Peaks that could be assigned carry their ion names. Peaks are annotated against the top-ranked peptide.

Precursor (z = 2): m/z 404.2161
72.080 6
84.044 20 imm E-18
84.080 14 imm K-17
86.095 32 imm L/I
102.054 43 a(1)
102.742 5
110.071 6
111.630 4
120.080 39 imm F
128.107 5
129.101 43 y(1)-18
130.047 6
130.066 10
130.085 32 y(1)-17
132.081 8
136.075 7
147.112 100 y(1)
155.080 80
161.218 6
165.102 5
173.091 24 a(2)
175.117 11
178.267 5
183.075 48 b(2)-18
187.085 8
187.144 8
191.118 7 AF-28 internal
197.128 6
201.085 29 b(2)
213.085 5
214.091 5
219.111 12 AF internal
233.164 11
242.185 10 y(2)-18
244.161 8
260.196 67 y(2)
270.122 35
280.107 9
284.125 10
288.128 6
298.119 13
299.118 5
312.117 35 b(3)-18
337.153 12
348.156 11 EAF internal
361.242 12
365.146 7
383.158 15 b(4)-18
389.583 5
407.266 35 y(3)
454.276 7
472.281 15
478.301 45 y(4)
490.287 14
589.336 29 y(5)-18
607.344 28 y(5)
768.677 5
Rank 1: EAEAFLK, probability 99%
PTMs: none
Chemical formula: C37H58N8O12
Monoisotopic mass: 806.4174 Da
Error: +0.3 ppm
Explained intensity: 66%
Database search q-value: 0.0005
Measured neutral mass: 806.418 Da
Order not fixed by the main ion series: E1-A2

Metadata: Sample details: organism: Saccharomyces cerevisiae. Proteins were proteolysed with trypsin. How were the ions fragmented? By HCD.